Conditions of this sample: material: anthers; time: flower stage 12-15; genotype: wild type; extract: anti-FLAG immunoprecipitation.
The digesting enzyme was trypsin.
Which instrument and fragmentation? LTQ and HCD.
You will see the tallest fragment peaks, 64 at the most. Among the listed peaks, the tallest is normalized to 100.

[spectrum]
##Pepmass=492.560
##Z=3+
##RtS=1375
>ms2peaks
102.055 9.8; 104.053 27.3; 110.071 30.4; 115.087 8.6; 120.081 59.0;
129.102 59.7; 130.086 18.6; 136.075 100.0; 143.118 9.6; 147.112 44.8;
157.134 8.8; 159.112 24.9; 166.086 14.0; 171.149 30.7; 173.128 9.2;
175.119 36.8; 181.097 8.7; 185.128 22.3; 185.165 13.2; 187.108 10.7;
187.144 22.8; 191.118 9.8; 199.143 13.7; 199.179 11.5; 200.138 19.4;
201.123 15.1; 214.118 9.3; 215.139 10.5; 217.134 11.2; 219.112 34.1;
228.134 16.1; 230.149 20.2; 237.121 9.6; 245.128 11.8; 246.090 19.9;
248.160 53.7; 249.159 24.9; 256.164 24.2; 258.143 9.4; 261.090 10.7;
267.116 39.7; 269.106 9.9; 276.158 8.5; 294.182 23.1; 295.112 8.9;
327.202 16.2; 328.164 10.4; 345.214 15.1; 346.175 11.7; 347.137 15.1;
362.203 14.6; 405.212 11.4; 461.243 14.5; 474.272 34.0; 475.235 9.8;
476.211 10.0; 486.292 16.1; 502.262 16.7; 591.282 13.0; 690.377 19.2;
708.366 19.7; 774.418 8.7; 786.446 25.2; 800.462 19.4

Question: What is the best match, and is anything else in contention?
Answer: YMMEFGSKPTER - 0.99

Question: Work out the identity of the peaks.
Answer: 102.055 is imm(E); 104.053 is imm(M); 120.081 is imm(F); 136.075 is imm(Y); 175.119 is y1; 267.116 is a2; 295.112 is b2; 327.202 is internal KPT; 405.212 is y3; 461.243 is y8++; 502.262 is y4; 591.282 is y10++; 774.418 is y7

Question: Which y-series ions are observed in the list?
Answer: y1, y3, y4, y7, y8 and y10.